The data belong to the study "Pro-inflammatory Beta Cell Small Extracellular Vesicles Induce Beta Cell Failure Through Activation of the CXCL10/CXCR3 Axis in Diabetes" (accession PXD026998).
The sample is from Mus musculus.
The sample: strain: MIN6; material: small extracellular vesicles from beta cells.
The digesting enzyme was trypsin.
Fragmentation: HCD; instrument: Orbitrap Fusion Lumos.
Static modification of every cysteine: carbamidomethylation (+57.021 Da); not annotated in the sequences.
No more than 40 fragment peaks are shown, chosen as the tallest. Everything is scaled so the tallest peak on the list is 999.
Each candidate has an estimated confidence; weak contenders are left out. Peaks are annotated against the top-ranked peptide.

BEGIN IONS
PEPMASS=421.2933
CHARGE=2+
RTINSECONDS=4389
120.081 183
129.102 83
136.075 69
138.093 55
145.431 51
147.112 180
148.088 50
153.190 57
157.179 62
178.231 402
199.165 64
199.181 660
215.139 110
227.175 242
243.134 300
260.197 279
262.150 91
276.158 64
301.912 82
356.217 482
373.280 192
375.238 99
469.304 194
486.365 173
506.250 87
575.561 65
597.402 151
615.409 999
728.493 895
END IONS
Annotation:
- y1 +K, 147.112
- y2 +L, 260.197
- y3 +I, 373.280
- y4 +L, 486.365
- y6 +EL, 728.493
- b2 +IE, 243.134
- b3 +L, 356.217
- b4 +L, 469.304
- y1-H2O, 129.102
- a2, 215.139
- int LL-CO, 199.181
- int LL, 227.175
Top candidate: IELLILK - possible or LELLILK - possible
Neutral mass: 840.572 Da